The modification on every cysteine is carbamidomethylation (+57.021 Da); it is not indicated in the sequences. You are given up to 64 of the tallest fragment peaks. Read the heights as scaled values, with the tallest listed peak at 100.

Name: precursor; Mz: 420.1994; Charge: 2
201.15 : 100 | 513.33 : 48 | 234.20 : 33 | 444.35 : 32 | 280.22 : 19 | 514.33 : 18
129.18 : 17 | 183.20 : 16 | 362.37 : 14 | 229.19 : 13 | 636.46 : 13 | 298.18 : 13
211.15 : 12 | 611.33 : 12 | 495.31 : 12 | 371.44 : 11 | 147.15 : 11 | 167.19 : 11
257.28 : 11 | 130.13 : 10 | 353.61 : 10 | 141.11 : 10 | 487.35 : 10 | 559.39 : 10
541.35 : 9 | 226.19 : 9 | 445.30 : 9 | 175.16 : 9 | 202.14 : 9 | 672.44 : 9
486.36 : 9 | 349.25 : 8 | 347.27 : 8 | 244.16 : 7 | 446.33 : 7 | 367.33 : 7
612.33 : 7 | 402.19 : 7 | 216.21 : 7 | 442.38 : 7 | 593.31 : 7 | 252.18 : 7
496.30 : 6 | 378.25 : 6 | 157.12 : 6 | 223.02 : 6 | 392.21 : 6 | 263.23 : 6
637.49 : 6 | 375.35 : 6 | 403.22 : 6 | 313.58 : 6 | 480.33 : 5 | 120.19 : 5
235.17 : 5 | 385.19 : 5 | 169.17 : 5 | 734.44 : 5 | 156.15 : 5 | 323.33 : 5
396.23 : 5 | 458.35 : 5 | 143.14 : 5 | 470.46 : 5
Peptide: DLS(ph)PISK
Assignment confidence: 65%
Not ruled out: VES(ph)PISK [20%]
Neutral mass: 838.384 Da
Ions assigned for the first candidate:
201.15 : 100 (a2+) | 513.33 : 48 (y5-H3PO4+) | 234.20 : 33 (y2+) | 444.35 : 32 (y4+) | 280.22 : 19 (unassigned) | 514.33 : 18 (y5-H3PO4+ M+1)
129.18 : 17 (y1-H2O+) | 183.20 : 16 (unassigned) | 362.37 : 14 (unassigned) | 229.19 : 13 (b2+) | 636.46 : 13 (unassigned) | 298.18 : 13 (b3-H3PO4+)
211.15 : 12 (b2-H2O+) | 611.33 : 12 (y5+) | 495.31 : 12 (unassigned) | 371.44 : 11 (precursor-H3PO4++) | 147.15 : 11 (y1+) | 167.19 : 11 (unassigned)
257.28 : 11 (y5-H3PO4++) | 130.13 : 10 (unassigned) | 353.61 : 10 (unassigned) | 141.11 : 10 (unassigned) | 487.35 : 10 (unassigned) | 559.39 : 10 (unassigned)
541.35 : 9 (unassigned) | 226.19 : 9 (unassigned) | 445.30 : 9 (y4+ M+1) | 175.16 : 9 (unassigned) | 202.14 : 9 (unassigned) | 672.44 : 9 (unassigned)
486.36 : 9 (unassigned) | 349.25 : 8 (unassigned) | 347.27 : 8 (y3+) | 244.16 : 7 (unassigned) | 446.33 : 7 (unassigned) | 367.33 : 7 (unassigned)
612.33 : 7 (unassigned) | 402.19 : 7 (unassigned) | 216.21 : 7 (y2-H2O+) | 442.38 : 7 (unassigned) | 593.31 : 7 (y5-H2O+) | 252.18 : 7 (unassigned)
496.30 : 6 (unassigned) | 378.25 : 6 (b3-H2O+) | 157.12 : 6 (unassigned) | 223.02 : 6 (unassigned) | 392.21 : 6 (unassigned) | 263.23 : 6 (unassigned)
637.49 : 6 (unassigned) | 375.35 : 6 (unassigned) | 403.22 : 6 (unassigned) | 313.58 : 6 (unassigned) | 480.33 : 5 (unassigned) | 120.19 : 5 (unassigned)
235.17 : 5 (unassigned) | 385.19 : 5 (unassigned) | 169.17 : 5 (unassigned) | 734.44 : 5 (unassigned) | 156.15 : 5 (unassigned) | 323.33 : 5 (unassigned)
396.23 : 5 (b3+) | 458.35 : 5 (unassigned) | 143.14 : 5 (unassigned) | 470.46 : 5 (unassigned)

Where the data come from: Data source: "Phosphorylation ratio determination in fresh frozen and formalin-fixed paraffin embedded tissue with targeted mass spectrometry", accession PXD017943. Sample: Homo sapiens. Experimental condition: material: formalin-fixed paraffin-embedded brain tissue; clinical group: normal brain. Instrument of acquisition: Orbitrap Fusion Lumos. Expect fragment mass errors of up to 0.5 m/z.